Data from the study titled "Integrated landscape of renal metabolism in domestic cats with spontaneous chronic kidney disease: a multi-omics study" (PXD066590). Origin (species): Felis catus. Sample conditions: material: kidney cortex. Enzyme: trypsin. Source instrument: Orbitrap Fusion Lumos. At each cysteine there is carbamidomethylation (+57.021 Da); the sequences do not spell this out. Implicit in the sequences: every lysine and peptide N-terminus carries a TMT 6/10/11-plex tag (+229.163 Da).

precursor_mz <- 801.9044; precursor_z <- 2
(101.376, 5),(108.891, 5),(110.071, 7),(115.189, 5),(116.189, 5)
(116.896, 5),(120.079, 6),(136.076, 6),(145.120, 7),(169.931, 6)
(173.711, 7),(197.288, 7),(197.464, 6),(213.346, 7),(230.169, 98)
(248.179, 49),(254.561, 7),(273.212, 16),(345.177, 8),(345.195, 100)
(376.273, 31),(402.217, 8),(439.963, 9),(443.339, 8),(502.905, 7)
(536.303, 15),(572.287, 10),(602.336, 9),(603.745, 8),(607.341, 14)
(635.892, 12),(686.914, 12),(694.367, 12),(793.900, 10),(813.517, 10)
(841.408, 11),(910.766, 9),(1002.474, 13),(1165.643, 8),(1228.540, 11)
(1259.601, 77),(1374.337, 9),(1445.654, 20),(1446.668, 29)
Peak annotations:
* 376.273 = y1
* 536.303 = y2
* 607.341 = y3
* 694.367 = y4
* 345.195 = b1
* 402.217 = b2
* 602.336 = b4
* 120.079 = F immonium
* 230.169 = tag ion
Suggested sequence: N(deam)GSLFCSACK, confident, 99%
Modified residues: deamidation on N1; Precursor error: -0.3 ppm; Intensity explained: 40%; Backbone bonds with an ion: 7 of 9; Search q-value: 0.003; Species: Felis catus; Observed mass: 1601.794 Da; Order not shown by the fragments: S3-L4, F5-C6